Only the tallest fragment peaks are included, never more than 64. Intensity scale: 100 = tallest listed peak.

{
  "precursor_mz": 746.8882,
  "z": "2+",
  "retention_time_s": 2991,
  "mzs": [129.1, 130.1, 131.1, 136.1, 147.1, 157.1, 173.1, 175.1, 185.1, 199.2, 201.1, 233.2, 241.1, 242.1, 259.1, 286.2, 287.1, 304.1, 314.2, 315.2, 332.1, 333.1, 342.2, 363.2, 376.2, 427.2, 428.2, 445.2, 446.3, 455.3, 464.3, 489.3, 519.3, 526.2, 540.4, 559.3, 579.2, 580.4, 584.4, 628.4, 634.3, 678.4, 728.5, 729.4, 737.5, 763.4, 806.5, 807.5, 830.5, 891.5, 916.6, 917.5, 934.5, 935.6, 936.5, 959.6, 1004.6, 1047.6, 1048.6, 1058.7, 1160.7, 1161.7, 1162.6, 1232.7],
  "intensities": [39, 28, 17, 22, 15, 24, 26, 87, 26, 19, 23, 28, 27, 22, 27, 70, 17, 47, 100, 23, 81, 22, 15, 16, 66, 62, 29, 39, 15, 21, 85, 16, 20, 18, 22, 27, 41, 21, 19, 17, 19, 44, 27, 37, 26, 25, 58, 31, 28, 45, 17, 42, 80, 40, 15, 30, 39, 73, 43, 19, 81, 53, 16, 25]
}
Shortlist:
- LFDLLQEDSKER, probability 0.99
Mods: none; Molecular formula: C65H105N17O23; Intensity explained: 22%; Cleavages seen: 9 of 11; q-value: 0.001; Protein match: EF-hand domain-containing protein (Tb03.28C22.730, Q57WB3); Residues: 36-47; Organism: Trypanosoma brucei
Identified fragments:
157.1  y1-H2O+
175.1  y1+
233.2  a2+
304.1  y2+
376.2  b3+
489.3  b4+
519.3  y4+
559.3  y9++
584.4  b5-H2O+
634.3  y5+
763.4  y6+
891.5  y7+
1004.6  y8+
1232.7  y10+

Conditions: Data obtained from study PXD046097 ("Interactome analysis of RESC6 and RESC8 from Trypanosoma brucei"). The sample was obtained from Trypanosoma brucei. Recorded for this sample: strain: procyclic form 29-13; material: mitochondrial extract; extract: streptavidin pulldown of biotinylated proteins; genotype: RESC8-TurboID, RESC14 RNAi. Protease used: trypsin. For these measurements the instrument was Orbitrap Fusion Lumos and fragmentation was done by HCD. Low-resolution MS/MS; allow 0.5 m/z on fragment masses.